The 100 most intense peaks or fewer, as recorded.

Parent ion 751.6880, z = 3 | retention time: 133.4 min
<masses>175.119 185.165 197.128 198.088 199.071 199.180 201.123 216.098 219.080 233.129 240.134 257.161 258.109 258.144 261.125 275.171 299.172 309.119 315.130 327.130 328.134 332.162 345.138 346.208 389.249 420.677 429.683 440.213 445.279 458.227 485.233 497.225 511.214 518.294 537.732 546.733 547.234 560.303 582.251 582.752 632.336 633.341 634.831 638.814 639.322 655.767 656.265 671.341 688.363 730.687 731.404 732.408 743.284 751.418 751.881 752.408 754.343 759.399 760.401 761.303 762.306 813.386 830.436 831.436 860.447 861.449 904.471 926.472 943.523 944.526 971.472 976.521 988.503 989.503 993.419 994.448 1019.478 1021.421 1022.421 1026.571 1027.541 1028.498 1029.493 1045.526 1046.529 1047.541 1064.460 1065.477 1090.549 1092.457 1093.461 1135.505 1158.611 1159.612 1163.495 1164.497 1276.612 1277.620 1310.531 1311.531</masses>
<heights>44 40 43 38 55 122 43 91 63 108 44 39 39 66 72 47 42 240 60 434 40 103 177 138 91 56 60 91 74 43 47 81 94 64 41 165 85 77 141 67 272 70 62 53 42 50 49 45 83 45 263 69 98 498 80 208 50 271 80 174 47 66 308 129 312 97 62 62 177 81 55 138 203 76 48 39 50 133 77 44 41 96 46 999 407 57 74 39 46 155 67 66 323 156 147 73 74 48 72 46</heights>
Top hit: ADRDESSPYAAM[+15.9949]LAAQDVAQK - 0.99
Modified residues: oxidation on M12
Molecular formula: C93H149N27O36S
Calculated mass: 2252.0379 Da
Explained intensity: 34%
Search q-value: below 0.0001
Protein: Small ribosomal subunit protein uS11 (rps14, Q6PBW3)
Observed mass: 2252.042 Da
Residues whose order the peaks leave open: A1-S7, Q20-K21
Assigned peaks: 275.17 y(2); 346.21 y(3); 445.28 y(4); 560.30 y(5); 688.36 y(6); 759.40 y(7); 830.44 y(8); 943.52 y(9); 1090.55 y(10); 761.30 b(7); 429.68 b(8)++; 1021.42 b(9); 511.21 b(9)++; 1092.46 b(10); 546.73 b(10)++; 1163.50 b(11); 582.25 b(11)++; 1310.53 b(12); 655.77 b(12)++; 257.16 y(2)-H2O; 258.14 y(2)-NH3; 671.34 y(6)-NH3; 420.68 b(8)-H2O++; 537.73 b(10)-H2O++; 1064.46 a(10); 1135.51 a(11); 299.17 int. VAQ; 315.13 int. AQD; 332.16 int. PYA; 547.23 b(10)++ isotope; 582.75 b(11)++ isotope; 656.27 b(12)++ isotope; 760.40 y(7) isotope; 762.31 b(7) isotope; 831.44 y(8) isotope; 944.53 y(9) isotope; 1022.42 b(9) isotope; 1093.46 b(10) isotope; 1164.50 b(11) isotope; 1311.53 b(12) isotope

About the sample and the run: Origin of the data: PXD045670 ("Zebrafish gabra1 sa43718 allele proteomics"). The sample under study is from Danio rerio. Experimental condition: material: whole brain homogenate. The protein sample was treated with trypsin for digestion. Mass spectrometer: Q Exactive.